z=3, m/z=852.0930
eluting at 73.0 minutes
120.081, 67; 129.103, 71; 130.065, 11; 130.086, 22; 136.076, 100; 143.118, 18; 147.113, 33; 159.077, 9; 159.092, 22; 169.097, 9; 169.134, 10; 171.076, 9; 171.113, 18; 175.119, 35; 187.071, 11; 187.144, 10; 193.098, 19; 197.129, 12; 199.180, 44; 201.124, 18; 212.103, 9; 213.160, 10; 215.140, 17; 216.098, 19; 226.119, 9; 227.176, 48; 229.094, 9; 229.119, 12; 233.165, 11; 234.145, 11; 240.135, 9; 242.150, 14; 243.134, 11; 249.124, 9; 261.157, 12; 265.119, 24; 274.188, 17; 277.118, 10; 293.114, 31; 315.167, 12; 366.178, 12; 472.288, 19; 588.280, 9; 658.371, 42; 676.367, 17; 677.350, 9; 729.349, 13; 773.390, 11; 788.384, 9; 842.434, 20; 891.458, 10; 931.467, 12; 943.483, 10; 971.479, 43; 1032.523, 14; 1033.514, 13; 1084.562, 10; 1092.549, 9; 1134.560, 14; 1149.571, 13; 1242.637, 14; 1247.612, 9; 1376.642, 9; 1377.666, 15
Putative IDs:
- VREEGTGLELTGYGSSEITNNLSK - 90%
PTMs: none
Precursor mass error: +0.5 ppm
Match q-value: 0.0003
Peaks accounted for: 147.113 [y1], 234.145 [y2], 676.367 [y6], 1092.549 [y10], 1149.571 [y11], 729.349 [b7], 842.434 [b8], 971.479 [b9], 1084.562 [b10], 1242.637 [b12], 129.103 [y1-H2O], 130.086 [y1-NH3], 120.081 [b2-NH3++], 249.124 [b4-NH3++], 943.483 [a9], 216.098 [int(GTG)], 315.167 [int(NLS)], 136.076 [imm(Y)]

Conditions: Digestion enzyme: trypsin. For these measurements the instrument was Q Exactive and fragmentation was done by HCD.